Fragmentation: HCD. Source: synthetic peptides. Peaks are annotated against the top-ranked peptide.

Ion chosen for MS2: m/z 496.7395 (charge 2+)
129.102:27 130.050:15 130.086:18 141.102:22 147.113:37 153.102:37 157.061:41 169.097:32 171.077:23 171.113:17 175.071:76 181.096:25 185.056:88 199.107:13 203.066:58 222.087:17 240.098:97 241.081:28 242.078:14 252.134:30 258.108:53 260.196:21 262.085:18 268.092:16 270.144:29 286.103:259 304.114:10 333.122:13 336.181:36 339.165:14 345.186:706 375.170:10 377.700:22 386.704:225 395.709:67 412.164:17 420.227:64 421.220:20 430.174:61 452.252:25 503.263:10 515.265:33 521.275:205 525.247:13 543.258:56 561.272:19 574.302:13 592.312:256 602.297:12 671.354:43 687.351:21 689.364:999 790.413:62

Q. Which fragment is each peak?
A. 147.113 (y1 +K) | 260.196 (y2 +L) | 420.227 (y3 +C[Carbamidomethyl]) | 521.275 (y4 +T) | 592.312 (y5 +A) | 689.364 (y6 +P) | 345.186 (y6²⁺) | 790.413 (y7 +T) | 395.709 (y7²⁺) | 203.066 (b2 +DS) | 304.114 (b3 +T) | 129.102 (y1-H2O) | 130.086 (y1-NH3) | 503.263 (y4-H2O) | 252.134 (y4-H2O²⁺) | 574.302 (y5-H2O) | 671.354 (y6-H2O) | 336.181 (y6-H2O²⁺) | 386.704 (y7-H2O²⁺) | 185.056 (b2-H2O) | 286.103 (b3-H2O) | 175.071 (a2) | 141.102 (internal PA-CO) | 169.097 (internal PA) | 171.113 (internal TP-CO) | 181.096 (internal TP-H2O) | 199.107 (internal TP) | 262.085 (internal TC[Carbamidomethyl]) | 270.144 (internal TPA) | 333.122 (internal ATC[Carbamidomethyl]) | 375.170 (internal TC[Carbamidomethyl]L) | 430.174 (internal PATC[Carbamidomethyl]) | 543.258 (internal PATC[Carbamidomethyl]L)

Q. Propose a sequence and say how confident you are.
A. DSTPATC[Carbamidomethyl]LK, high, 99%